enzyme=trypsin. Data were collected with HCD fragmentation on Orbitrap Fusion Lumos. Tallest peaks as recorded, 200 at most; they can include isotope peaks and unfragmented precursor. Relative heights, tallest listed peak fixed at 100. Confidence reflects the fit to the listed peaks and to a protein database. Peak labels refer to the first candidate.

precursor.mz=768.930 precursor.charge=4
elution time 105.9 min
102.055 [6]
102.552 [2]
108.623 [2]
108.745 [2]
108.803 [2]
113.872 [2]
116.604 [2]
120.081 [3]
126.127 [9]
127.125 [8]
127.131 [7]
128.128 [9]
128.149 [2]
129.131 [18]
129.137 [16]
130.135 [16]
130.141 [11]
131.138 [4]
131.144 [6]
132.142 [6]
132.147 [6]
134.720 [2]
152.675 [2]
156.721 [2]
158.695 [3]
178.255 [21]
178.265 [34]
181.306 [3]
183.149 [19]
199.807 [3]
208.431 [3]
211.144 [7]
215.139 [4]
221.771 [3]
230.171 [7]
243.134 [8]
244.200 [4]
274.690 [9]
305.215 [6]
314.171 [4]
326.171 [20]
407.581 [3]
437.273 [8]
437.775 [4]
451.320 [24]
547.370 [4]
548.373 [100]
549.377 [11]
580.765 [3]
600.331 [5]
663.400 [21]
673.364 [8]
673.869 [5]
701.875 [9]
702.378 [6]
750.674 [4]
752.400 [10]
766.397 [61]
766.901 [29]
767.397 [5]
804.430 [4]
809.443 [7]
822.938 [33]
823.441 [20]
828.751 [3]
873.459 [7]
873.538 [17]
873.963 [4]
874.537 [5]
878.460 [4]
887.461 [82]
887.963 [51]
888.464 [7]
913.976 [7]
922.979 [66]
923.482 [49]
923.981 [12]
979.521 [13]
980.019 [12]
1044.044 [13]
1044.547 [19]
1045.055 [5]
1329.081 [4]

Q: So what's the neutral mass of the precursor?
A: M = (m/z − 1.00728) × 4 = 3071.691 Da.

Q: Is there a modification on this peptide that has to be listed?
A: Yes. Modification list: a TMTpro tag on the N-terminus and a TMTpro tag on K21.

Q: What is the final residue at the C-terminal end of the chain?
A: K, that is, lysine.

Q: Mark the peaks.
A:
* 548.37 = y(2)+
* 887.46 = b(12)++
* 922.98 = b(13)++
* 766.40 = b(10)++
* 887.96 = b(12)++ 13C
* 923.48 = b(13)++ 13C
* 822.94 = b(11)++
* 766.90 = b(10)++ 13C
* 451.32 = y(1)+
* 663.40 = y(3)+
* 326.17 = internal PID
* 823.44 = b(11)++ 13C
* 183.15 = internal LP-CO
* 1044.55 = b(15)++ 13C
* 129.13 = tag reporter
* 873.54 = y(5)+
* 129.14 = tag reporter
* 130.14 = tag reporter
* 979.52 = b(14)++
* 1044.04 = b(15)++
* 923.98 = b(13)++ 13C2
* 980.02 = b(14)++ 13C
* 130.14 = tag reporter
* 549.38 = y(2)+ 13C
* 274.69 = y(2)++
* 701.88 = b(9)++
* 126.13 = tag reporter
* 128.13 = tag reporter
* 243.13 = internal EI
* 127.13 = tag reporter
* 437.27 = y(5)++
* 673.36 = b(8)++
* 888.46 = b(12)++ 13C2
* 211.14 = internal LP
* 913.98 = b(13)-H2O++
* 127.13 = tag reporter
* 131.14 = tag reporter
* 102.06 = immonium E
* 702.38 = b(9)++ 13C
* 305.22 = whole tag
* 132.14 = tag reporter
* 132.15 = tag reporter
* 673.87 = b(8)++ 13C
* 767.40 = b(10)++ 13C2
* 874.54 = y(5)+ 13C
* 1045.06 = b(15)++ 13C2
* 878.46 = b(12)-H2O++
* 437.78 = y(5)++ 13C
* 131.14 = tag reporter
* 314.17 = internal IEA
* 215.14 = internal EI-CO
* 120.08 = immonium F

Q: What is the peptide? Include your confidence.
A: [TMTpro]-IREYFGQFGEIEAIELPIDPK[TMTpro], near certain

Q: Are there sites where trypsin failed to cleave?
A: The peptide has 1, after R2.

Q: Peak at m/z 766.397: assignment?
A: The peak at m/z 766.397 belongs to b(10)++, i.e. the first 10 residues (IREYFGQFGE), charge 2+.

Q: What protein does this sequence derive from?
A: Heterogeneous nuclear ribonucleoprotein A/B (Hnrnpab, Q99020), residues 175 to 195.